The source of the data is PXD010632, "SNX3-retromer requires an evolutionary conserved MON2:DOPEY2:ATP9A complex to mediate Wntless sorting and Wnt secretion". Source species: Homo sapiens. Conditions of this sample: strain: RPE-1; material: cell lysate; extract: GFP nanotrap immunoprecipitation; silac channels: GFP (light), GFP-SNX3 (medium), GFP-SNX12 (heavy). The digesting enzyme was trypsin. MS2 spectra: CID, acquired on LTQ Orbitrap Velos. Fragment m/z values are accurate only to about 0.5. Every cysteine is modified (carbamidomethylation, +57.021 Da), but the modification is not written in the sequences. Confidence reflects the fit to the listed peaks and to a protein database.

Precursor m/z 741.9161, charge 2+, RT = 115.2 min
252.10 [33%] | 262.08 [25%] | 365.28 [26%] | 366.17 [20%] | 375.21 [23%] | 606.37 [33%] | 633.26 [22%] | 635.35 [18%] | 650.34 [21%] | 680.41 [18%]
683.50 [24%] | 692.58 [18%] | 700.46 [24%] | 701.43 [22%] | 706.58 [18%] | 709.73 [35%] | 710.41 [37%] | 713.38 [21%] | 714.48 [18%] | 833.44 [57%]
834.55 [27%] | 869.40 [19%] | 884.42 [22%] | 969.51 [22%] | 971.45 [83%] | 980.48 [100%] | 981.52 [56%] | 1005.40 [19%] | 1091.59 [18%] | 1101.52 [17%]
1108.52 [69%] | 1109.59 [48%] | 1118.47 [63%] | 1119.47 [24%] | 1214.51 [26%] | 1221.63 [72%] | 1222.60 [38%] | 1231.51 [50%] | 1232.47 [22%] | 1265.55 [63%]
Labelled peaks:
- 252.10: y2
- 365.28: y3
- 606.37: y5
- 833.44: y7
- 980.48: y8
- 1108.52: y9
- 1221.63: y10
- 262.08: b2
- 375.21: b3
- 650.34: b5
- 1005.40: b8
- 1118.47: b9
- 1231.51: b10
- 1091.59: y9-NH3
- 633.26: b5-NH3
- 1101.52: b9-NH3
- 1214.51: b10-NH3
- 834.55: y7+i
- 981.52: y8+i
- 1109.59: y9+i
- 1119.47: b9+i
- 1222.60: y10+i
- 1232.47: b10+i
Best candidate: NM[Oxidation]LQFNLQILPK[Label:13C(6)15N(2)]
Reliability: 99%
PTMs: oxidation on M2 and a heavy SILAC label on K12
Molecular formula: C61[13C]6H111N15[15N]2O18S
Backbone bonds with an ion: 8 of 11
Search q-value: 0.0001
Residues the ladder does not order: N1-M2, N6-L7, P11-K12